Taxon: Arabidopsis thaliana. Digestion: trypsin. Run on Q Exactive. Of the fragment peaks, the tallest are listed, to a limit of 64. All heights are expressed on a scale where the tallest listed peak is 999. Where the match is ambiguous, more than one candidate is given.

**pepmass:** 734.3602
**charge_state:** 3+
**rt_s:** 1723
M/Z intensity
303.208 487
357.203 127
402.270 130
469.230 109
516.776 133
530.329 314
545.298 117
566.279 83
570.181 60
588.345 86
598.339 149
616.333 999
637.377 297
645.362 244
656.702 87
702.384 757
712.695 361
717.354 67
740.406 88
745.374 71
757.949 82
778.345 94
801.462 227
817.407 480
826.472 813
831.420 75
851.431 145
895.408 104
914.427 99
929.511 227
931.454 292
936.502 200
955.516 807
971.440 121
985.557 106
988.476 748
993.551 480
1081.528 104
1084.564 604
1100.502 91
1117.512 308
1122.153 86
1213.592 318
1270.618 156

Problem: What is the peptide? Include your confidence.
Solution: KLSESAPLEEEGNDGN[+0.9840]GAVVGK
Confidence: 98%

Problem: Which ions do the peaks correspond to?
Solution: 303.208 is y3 +VGK | 402.270 is y4 +V | 530.329 is y6 +GA | 645.362 is y7 +N[+0.9840] | 702.384 is y8 +G | 817.407 is y9 +D | 931.454 is y10 +N | 988.476 is y11 +G | 1117.512 is y12 +E | 545.298 is b5 | 616.333 is b6 +A | 357.203 is b7²⁺ +P | 826.472 is b8 +L | 955.516 is b9 +E | 1084.564 is b10 +E | 1213.592 is b11 +E | 1270.618 is b12 +G | 914.427 is y10-NH3 | 971.440 is y11-NH3 | 1100.502 is y12-NH3 | 469.230 is int(PLEE)

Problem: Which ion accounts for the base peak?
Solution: The ion at m/z 616.333 is b6, corresponding to the first 6 residues (KLSESA), charge 1+.

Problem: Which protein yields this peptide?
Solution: Fructokinase-like 2, chloroplastic (FLN2, F4I0K2), residues 50 to 71; number of other genes with the same peptide: 2.

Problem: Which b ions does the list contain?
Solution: b5, b6, b7, b8, b9, b10, b11 and b12.

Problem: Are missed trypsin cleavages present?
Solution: Missed cleavage count: 1; located after K1.